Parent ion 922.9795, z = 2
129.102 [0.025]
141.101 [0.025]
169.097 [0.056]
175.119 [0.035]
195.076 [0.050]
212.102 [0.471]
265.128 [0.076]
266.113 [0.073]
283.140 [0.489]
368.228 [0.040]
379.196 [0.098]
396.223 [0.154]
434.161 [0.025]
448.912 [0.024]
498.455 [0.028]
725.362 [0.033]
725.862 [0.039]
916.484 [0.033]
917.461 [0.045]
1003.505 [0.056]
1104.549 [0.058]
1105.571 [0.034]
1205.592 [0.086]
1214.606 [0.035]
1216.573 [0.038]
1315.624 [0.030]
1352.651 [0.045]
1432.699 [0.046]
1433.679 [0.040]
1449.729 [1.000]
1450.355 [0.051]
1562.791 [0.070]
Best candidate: NPALPFTTSTLQQEAAR (confidence 0.99)
Mods: none
Formula: C80H129N23O27
Intensity explained: 83%
Bond coverage: 7 of 16
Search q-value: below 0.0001
Protein: DNA topoisomerase 1 (topA, A0ABM5LW71)
Taxon: Bacillus atrophaeus
Peak labels:
141.101	internal PA-CO
169.097	internal PA
175.119	y1
195.076	b2-NH3
212.102	b2
265.128	b3-H2O
266.113	b3-NH3
283.140	b3
368.228	a4
379.196	b4-NH3
396.223	b4
725.362	y13(2+)
725.862	y13(2+) isotope
916.484	y8
1003.505	y9
1104.549	y10
1432.699	y13-NH3
1449.729	y13

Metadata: Sample origin: Bacillus atrophaeus ATCC 9372. Recorded for this sample: strain: ATCC 9372; material: spores; extract: SDS-PAGE single band, trypsin digest. Proteolysis was carried out with trypsin. Acquisition was done on Q Exactive HF.